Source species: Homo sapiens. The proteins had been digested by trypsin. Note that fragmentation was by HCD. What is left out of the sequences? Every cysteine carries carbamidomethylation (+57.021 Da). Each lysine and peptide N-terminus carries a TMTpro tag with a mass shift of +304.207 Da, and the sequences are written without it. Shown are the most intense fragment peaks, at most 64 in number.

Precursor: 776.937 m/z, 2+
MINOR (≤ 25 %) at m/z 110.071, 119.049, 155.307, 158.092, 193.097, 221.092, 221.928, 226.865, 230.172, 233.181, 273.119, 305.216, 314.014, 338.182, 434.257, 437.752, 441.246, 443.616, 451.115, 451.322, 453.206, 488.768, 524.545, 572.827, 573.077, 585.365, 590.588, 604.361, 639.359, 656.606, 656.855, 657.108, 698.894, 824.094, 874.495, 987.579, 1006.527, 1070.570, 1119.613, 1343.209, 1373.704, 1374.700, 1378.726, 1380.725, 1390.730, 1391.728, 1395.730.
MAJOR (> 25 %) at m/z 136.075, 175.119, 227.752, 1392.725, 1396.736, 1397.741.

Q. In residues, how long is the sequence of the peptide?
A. Length: 11 residues.

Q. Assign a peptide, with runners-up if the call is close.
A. ELGVNGLIYDR - high, 99%

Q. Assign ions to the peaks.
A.
m/z 175.119: y1+ +R
m/z 453.206: y3+ +YD
m/z 1006.527: y9+
m/z 1119.613: y10+ +L
m/z 434.257: b1+ +E
m/z 604.361: b3+ +LG
m/z 874.495: b6+ +VNG
m/z 987.579: b7+ +L
m/z 158.092: y1-NH3+
m/z 273.119: y2-NH3+
m/z 136.075: imm Y
m/z 305.216: cleaved tag

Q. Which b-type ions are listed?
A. b1, b3, b6 and b7.